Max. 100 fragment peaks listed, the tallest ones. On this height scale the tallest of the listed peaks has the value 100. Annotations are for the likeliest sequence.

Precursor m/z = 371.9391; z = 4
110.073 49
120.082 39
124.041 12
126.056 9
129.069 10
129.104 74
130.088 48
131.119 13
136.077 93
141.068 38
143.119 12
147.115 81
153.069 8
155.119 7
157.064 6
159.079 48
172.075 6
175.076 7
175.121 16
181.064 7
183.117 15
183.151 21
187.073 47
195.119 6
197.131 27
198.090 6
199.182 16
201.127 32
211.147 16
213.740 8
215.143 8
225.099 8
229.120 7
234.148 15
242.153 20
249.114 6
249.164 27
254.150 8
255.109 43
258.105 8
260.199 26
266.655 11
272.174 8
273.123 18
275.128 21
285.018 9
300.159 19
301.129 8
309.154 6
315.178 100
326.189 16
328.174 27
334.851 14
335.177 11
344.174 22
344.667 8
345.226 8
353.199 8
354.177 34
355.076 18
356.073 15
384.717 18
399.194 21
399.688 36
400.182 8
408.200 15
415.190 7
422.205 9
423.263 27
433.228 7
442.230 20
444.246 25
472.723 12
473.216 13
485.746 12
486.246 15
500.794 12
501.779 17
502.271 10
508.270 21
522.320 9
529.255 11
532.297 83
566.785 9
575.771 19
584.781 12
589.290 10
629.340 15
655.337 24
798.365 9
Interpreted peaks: y(1) (147.115), y(2) (234.148), y(4) (508.270), y(5) (655.337), y(5)(2+) (328.174), y(6)(2+) (384.717), y(7)(2+) (442.230), y(8)(2+) (485.746), b(2) (187.073), b(3) (300.159), y(1)-H2O (129.104), y(1)-NH3 (130.088), y(3)-H2O (353.199), y(3)-NH3 (354.177), y(7)-H2O(2+) (433.228), y(10)-NH3(2+) (584.781), a(2) (159.079), imm H (110.073), imm F (120.082)
Possible peptides:
1) GELQSSDLFHHSK 99%
Molecular formula: C64H97N19O22
Calculated monoisotopic mass: 1483.7056 Da
Precursor mass error: +14.6 ppm
Share of listed intensity explained: 33%
Bond coverage: 9 of 12
Source protein: Procollagen-lysine,2-oxoglutarate 5-dioxygenase 1 (PLOD1, Q02809)
Location: 464-476
Residues the ladder does not order: G1-E2, Q4-S5

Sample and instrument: Taxon: Homo sapiens. Recorded for this sample: strain: HK-2; material: cells; treatment: sodium oxalate. The digest was prepared with trypsin. Fragmentation by HCD; spectra measured on Q Exactive.